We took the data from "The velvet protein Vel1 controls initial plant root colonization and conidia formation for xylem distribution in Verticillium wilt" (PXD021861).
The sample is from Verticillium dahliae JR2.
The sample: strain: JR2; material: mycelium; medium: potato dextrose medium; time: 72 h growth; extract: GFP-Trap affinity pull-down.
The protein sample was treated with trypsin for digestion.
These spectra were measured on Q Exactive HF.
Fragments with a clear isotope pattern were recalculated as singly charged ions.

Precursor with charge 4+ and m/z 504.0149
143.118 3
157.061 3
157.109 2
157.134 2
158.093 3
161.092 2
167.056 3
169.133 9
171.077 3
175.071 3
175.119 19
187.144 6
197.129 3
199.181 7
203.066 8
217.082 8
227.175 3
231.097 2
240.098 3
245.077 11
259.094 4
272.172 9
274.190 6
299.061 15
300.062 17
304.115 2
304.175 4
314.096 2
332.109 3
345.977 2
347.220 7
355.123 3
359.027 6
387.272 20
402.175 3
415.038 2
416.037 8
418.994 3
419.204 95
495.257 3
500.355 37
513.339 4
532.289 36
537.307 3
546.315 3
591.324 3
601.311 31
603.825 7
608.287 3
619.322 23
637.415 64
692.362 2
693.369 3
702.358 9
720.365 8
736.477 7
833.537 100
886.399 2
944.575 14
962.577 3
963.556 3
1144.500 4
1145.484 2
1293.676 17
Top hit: RFDLSTSDEEPVHLIVR
How sure: 99%
Modified residues: none
Formula: C88H141N25O29
Precursor error: -1.1 ppm
Intensity explained: 82%
Neutral mass: 2012.030 Da
Order not fixed by the main ion series: R1-F2
Peak labels: y1-H2O 157.109; y1-NH3 158.093; internal-PV-CO 169.133; internal-SD-CO 175.071; y1 175.119; internal-PV 197.129; internal-LI-CO 199.181; internal-SD 203.066; internal-DE-CO 217.082; internal-LI 227.175; internal-EE-CO 231.097; internal-DE 245.077; internal-EE 259.094; y2 274.190; internal-TSD 304.115; b2 304.175; internal-SDE-H2O 314.096; internal-SDE 332.109; y3 387.272; b3-NH3 402.175; b3 419.204; y4 500.355; b4 532.289; y9-H2O++ 537.307; y9++ 546.315; a5 591.324; b5-H2O 601.311; y10++ 603.825; b5 619.322; y5 637.415; b6-H2O 702.358; b6 720.365; y6 736.477; y7 833.537; y8-H2O 944.575; y8 962.577; y11 1293.676